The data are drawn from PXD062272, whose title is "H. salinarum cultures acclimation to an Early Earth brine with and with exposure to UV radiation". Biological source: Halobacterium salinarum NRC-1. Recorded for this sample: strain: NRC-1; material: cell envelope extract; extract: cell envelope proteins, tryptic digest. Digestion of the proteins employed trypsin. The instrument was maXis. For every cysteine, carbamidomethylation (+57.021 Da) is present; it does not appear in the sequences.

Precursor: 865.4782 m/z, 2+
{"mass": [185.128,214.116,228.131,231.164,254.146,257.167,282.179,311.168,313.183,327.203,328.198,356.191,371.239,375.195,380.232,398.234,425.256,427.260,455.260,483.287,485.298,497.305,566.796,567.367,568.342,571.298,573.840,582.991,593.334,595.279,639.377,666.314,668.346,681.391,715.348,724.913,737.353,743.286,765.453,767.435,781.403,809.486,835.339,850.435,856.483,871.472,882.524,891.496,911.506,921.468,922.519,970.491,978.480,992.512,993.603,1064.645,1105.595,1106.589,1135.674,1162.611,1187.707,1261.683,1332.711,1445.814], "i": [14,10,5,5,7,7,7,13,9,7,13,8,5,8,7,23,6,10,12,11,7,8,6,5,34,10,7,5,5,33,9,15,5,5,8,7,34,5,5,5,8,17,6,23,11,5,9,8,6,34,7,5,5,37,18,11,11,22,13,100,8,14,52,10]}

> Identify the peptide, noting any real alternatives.
AAAALAVGLAALAAGYAER
ID confidence: 0.99
Other contenders: -

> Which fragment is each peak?
y3+	375.20
y5+	595.28
y6+	666.31
y7+	737.35
y8+	850.44
y9+	921.47
y10+	992.51
y11+	1105.60
y12+	1162.61
y13+	1261.68
y14+	1332.71
y15+	1445.81
b3+	214.12
b5+	398.23
b7+	568.34
b10+	809.49
b12+	993.60
b13+	1064.65
b14+	1135.67
b5-H2O+	380.23
p-H2O++	856.48
internal AL	185.13
internal AVG	228.13
internal GLAA	313.18
internal AAAL	327.20

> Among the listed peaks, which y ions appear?
y3, y5, y6, y7, y8, y9, y10, y11, y12, y13, y14 and y15.

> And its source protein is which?
A-type ATP synthase subunit K (atpK, A0A510N8H7), residues 26 to 44.

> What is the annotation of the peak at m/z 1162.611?
At m/z 1162.611 the ion is y12+, which denotes the last 12 residues (GLAALAAGYAER), charge 1+.